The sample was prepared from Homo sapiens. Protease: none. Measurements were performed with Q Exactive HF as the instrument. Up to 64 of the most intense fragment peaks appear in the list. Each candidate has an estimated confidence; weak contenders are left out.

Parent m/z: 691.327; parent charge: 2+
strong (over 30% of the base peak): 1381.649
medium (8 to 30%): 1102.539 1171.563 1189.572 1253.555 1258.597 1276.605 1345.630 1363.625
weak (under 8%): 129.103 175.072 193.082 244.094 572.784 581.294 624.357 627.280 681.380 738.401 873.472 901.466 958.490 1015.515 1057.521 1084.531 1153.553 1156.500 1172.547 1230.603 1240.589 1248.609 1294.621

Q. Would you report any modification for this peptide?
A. Negative.

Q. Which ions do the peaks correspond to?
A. prec 1381.65, b12-H2O 1171.56, b12 1189.57, b11 1102.54, y13 1253.56, b13 1276.61, b13-H2O 1258.60, b10 1015.52, b8 901.47, b9 958.49, b11-H2O 1084.53, y2-H2O 175.07, y2 193.08, a13 1248.61, y12 1156.50, y13^2 627.28, b7 738.40, b5 624.36, a8 873.47, b12-NH3 1172.55, b6 681.38

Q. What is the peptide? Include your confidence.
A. KPRNQGGYGGSSSS
How sure: confident, 99%

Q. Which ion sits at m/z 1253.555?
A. The ion y13 gives the peak at m/z 1253.555; it corresponds to the last 13 residues (PRNQGGYGGSSSS), charge 1+.

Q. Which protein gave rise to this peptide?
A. Heterogeneous nuclear ribonucleoprotein A1 (HNRNPA1, P09651), residues 350 to 363; number of other genes with the same peptide: 1.